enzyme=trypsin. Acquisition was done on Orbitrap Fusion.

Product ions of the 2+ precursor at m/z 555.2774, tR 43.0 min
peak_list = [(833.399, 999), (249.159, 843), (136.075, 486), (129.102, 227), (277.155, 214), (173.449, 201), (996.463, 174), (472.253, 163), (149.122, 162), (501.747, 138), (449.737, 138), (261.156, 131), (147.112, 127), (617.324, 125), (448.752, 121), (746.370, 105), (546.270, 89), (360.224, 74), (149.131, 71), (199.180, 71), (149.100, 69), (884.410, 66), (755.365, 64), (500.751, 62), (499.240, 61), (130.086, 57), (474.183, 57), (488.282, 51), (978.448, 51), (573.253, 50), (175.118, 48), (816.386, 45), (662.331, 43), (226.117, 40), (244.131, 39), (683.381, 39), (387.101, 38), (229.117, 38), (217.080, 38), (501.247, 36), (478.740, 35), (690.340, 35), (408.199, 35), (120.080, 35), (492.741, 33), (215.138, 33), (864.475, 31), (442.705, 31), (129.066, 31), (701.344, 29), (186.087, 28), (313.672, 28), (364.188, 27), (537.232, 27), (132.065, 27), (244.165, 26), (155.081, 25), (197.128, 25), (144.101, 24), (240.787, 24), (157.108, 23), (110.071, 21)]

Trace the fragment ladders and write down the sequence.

Charge 2+ and m/z 555.2774 put the neutral mass of the precursor at 1108.540 Da.

y ladder as read from the C-terminus, with water plus a proton (19.018) as the base:
y1 147.112: +128.094 = K
y2 261.156: +114.044 = N
y3 360.224: +99.068 = V
y4 488.282: +128.058 = Q
y5 617.324: +129.042 = E
y6 746.370: +129.046 = E
y7 833.399: +87.029 = S
y8 996.463: +163.064 = Y
The gap from the last y ion to the whole peptide (MH+) is 113.08, which corresponds to L/I

b ladder as read from the N-terminus, with a proton (1.007) as the base:
b2 277.155: +276.148 = maybe L/I + Y; order not shown
b3 364.188: +87.033 = S

With a calculated mass of 1108.540 Da, LYSEEQVNK is the matched peptide. Note that the steps do not separate L from I.

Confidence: 99%
Annotated peaks:
129.10	y(1)-H2O
130.09	y(1)-NH3
136.08	imm. Y
147.11	y(1)
217.08	internal-SE
244.13	y(2)-NH3
249.16	a(2)
261.16	y(2)
277.16	b(2)
360.22	y(3)
364.19	b(3)
408.20	y(7)-H2O++
474.18	internal-SEEQ
488.28	y(4)
546.27	precursor-H2O++
617.32	y(5)
746.37	y(6)
833.40	y(7)
978.45	y(8)-H2O
996.46	y(8)